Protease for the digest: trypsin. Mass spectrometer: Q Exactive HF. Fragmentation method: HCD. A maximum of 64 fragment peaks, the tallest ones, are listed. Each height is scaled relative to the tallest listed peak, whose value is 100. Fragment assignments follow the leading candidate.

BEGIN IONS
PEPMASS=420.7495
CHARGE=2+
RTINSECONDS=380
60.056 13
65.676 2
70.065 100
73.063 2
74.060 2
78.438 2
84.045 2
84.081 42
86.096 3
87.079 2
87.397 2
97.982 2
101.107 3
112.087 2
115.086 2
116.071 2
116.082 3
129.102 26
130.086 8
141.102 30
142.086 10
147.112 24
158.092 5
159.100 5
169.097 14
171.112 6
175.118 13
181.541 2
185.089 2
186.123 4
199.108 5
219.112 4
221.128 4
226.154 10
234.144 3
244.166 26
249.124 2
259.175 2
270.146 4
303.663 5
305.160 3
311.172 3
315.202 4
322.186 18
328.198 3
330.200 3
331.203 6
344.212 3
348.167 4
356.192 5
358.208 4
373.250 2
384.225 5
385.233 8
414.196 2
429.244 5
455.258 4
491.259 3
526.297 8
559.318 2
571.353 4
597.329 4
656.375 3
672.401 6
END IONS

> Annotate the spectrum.
147.112: y1 +K; 244.166: y2 +P; 315.202: y3 +A; 571.353: y5 +K[+57.0215]A; 672.401: y6 +T; 385.233: y7^2 +P; 169.097: b2 +AP; 270.146: b3 +T; 455.258: b4 +K[+57.0215]; 526.297: b5 +A; 597.329: b6 +A; 129.102: y1-H2O; 130.086: y1-NH3; 226.154: y2-H2O; 328.198: y6-NH3^2; 141.102: a2; 171.112: PT-CO internal; 199.108: PT internal; 358.208: TK[+57.0215]A internal; 384.225: PTK[+57.0215] internal; 429.244: TK[+57.0215]AA internal; 70.065: imm(P); 74.060: imm(T); 84.081: imm(K-NH3); 101.107: imm(K)

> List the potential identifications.
APTK[+57.0215]AAPK [probable, 90%]